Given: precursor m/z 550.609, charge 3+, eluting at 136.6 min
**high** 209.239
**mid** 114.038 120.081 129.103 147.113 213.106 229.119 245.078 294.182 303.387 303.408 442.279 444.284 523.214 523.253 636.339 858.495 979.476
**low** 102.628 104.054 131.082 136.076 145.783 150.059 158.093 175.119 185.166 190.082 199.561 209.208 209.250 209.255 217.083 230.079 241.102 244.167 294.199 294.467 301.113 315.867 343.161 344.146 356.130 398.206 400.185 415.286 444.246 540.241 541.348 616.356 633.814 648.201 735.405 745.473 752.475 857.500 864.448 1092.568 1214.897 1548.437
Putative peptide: GTDGQVIDEVINDFK - near certain, 99%
PTMs: none | Share of listed intensity explained: 29% | Bond coverage: 8 of 14 | Observed mass: 1648.805 Da | Order taken from the database: G1-V6, N12-D13
Matched peaks: {"immonium F": 120.081, "y1-H2O": 129.103, "a2": 131.082, "y1": 147.113, "y2": 294.182, "int DGQ": 301.113, "int IND": 343.161, "int DEV": 344.146, "int DGQV": 400.185, "y4": 523.253, "b6-H2O": 540.241, "y5": 636.339, "y6": 735.405, "y7": 864.448, "y8": 979.476, "y9": 1092.568}

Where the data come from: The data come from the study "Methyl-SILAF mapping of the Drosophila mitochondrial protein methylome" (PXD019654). Sample species: Drosophila melanogaster. Digested with trypsin. How were the ions fragmented? By HCD.